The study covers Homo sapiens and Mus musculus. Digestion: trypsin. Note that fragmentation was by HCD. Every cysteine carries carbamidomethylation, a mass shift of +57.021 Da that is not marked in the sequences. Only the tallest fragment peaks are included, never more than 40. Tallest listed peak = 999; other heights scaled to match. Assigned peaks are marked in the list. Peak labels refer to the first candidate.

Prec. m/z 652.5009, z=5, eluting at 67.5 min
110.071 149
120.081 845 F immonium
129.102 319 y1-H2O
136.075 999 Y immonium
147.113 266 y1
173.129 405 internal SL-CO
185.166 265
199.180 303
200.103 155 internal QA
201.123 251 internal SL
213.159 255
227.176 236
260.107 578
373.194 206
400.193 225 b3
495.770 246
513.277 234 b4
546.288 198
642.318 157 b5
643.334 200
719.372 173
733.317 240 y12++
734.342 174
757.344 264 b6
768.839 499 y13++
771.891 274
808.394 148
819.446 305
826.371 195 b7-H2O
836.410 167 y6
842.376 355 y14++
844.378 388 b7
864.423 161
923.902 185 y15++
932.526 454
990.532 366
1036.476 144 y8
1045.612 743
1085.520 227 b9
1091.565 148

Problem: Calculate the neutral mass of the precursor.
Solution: The m/z less the proton mass (1.00728), all multiplied by 5, is 3257.468 Da.

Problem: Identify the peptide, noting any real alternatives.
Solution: RQDLEDSLQAQQYFADANEAESWMREK (99%)

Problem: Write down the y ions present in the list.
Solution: y1, y6, y8, y12, y13, y14 and y15.

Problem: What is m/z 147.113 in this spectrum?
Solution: m/z 147.113: y1, the last residue (K), charge 1+.

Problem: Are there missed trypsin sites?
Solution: missed=2; after R1 and R25.